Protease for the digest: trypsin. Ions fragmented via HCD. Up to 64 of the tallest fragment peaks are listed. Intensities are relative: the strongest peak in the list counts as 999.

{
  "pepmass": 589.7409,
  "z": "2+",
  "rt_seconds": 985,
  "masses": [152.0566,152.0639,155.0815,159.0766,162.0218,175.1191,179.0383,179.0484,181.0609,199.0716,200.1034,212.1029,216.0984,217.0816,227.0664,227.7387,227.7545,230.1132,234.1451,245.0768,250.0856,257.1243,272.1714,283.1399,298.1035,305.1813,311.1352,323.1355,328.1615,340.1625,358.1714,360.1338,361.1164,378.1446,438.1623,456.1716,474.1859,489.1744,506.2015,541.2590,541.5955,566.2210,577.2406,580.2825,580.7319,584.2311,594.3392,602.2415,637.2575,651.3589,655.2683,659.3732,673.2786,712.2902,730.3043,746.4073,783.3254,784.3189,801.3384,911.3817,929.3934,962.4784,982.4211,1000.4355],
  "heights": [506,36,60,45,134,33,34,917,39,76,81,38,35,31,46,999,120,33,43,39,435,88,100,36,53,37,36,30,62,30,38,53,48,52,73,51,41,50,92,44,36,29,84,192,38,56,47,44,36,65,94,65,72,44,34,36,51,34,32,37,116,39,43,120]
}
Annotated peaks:
  179.05 y1
  250.09 y2
  378.14 y3
  506.20 y5
  577.24 y6
  245.08 b2
  474.19 b5
  602.24 b6
  673.28 b7
  730.30 b8
  801.34 b9
  929.39 b10
  1000.44 b11
  360.13 y3-H2O
  361.12 y3-NH3
  489.17 y5-NH3
  227.07 b2-H2O
  298.10 b3-H2O
  456.17 b5-H2O
  584.23 b6-H2O
  655.27 b7-H2O
  712.29 b8-H2O
  783.33 b9-H2O
  911.38 b10-H2O
  982.42 b11-H2O
  217.08 a2
  580.73 parent-H2O²⁺
  159.08 int GT
  200.10 int QA
  212.10 int TQ-H2O
  230.11 int TQ
  257.12 int QAG
  328.16 int QAGA
  358.17 int AGTQ
Sequences that fit: {"EDAGTQAGAQAC[+57.0215]": "99%"}
Modifications: carbamidomethylation on C12
Chemical formula: C44H71N15O21S
Theoretical neutral mass: 1177.4670 Da
Precursor error: +0.2 ppm
Matched intensity: 51%
Bonds covered: 8 of 11
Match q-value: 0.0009
Residues the ladder does not order: E1-D2, A3-T5